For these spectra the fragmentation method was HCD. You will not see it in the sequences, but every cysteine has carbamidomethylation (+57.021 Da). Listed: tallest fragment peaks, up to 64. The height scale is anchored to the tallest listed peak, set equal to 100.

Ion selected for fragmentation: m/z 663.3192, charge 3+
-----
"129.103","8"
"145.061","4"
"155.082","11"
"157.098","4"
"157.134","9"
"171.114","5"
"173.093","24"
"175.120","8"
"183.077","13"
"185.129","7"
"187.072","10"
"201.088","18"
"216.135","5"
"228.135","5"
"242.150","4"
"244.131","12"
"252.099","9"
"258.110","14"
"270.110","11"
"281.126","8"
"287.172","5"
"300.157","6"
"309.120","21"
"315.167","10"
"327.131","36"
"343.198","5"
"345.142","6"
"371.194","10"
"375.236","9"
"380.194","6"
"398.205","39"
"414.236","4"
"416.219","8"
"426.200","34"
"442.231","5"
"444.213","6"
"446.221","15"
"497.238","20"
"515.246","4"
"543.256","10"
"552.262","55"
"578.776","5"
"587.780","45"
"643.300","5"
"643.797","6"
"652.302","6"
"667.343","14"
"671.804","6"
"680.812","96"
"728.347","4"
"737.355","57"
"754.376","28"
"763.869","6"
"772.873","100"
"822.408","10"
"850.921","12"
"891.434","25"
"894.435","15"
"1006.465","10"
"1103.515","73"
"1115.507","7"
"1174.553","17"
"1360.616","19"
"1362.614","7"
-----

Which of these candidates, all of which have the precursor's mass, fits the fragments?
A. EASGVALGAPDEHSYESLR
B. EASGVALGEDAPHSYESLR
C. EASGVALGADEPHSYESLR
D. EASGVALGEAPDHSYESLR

Selected: D, EASGVALGEAPDHSYESLR.

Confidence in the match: 99%
What each peak is: 772.87 y14++, 680.81 y12++, 1103.52 y9, 737.36 y13++, 552.26 y9++, 587.78 y10++, 327.13 b4-H2O, 426.20 b5-H2O, 754.38 y6, 891.43 y7, 173.09 a2, 497.24 b6-H2O, 1360.62 y12, 201.09 b2, 1174.55 y10, 894.44 y17++, 446.22 y7++, 258.11 internal-GEA, 667.34 y5, 183.08 b2-H2O, 244.13 y4-NH3++, 850.92 y16++, 270.11 b3-H2O, 543.26 y9-H2O++, 1006.47 y8, 371.19 internal-ALGE, 187.07 internal-GE, 315.17 internal-ASGV, 822.41 y15++, 157.13 internal-AL-CO, 375.24 y3, 416.22 a5, 175.12 y1, 129.10 internal-GV-CO, 185.13 internal-AL, 652.30 y11++, 300.16 internal-LGE, 444.21 b5, 345.14 b4, 763.87 y14-H2O++, 643.80 y11-H2O++ iso1, 671.80 y12-H2O++, 643.30 y11-H2O++, 171.11 internal-VA, 228.14 internal-GVA, 578.78 y10-H2O++, 728.35 y13-H2O++, 242.15 internal-ALG, 515.25 b6, 145.06 internal-SG, 157.10 internal-GV